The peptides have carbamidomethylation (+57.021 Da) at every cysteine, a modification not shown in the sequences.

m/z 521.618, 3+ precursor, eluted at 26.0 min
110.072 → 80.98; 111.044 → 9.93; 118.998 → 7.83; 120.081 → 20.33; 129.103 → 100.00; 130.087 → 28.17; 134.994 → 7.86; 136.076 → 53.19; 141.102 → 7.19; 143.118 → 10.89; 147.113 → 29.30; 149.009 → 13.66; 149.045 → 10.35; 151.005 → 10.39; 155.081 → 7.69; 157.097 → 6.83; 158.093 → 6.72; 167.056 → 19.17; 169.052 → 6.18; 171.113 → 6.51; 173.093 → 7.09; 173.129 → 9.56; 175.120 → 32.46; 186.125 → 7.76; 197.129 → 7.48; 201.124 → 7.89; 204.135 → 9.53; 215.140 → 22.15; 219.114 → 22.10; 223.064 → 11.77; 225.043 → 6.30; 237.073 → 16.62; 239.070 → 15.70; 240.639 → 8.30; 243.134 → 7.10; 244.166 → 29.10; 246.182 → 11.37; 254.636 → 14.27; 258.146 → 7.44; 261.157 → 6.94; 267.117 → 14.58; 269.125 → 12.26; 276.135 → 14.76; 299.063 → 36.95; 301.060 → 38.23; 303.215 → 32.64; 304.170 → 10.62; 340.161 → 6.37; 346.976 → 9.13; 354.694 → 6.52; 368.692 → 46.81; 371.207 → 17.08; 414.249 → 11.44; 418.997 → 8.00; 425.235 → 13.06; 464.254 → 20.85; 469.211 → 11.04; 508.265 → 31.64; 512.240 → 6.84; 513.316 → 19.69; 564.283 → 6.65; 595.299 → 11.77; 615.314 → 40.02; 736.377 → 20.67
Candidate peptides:
1. RVDHVEIVPGNAEK (confidence 99%)
Modifications: none | Calculated monoisotopic mass: 1561.8213 Da | Protein match: Putative Lactoylglutathione lyase (gloA_1, A0A2C9CF55) | Species: Kuenenia stuttgartiensis
Peak labels: 110.072 H immonium | 129.103 y(1)-H2O | 130.087 y(1)-NH3 | 147.113 y(1) | 254.636 b(4)++ | 258.146 y(2)-H2O | 269.125 internal-PGN | 304.170 b(5)++ | 340.161 internal-PGNA | 368.692 b(6)++ | 371.207 b(3) | 425.235 b(7)++ | 508.265 b(4) | 615.314 y(6) | 736.377 b(6)

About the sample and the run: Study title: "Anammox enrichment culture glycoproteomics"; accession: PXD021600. Species in the dataset: Candidatus Kuenenia stuttgartensis and Candidatus Brocadia sapporoensis. Recorded for this sample: material: enrichment culture biomass. Protease used: trypsin. Which instrument and fragmentation? Q Exactive and HCD.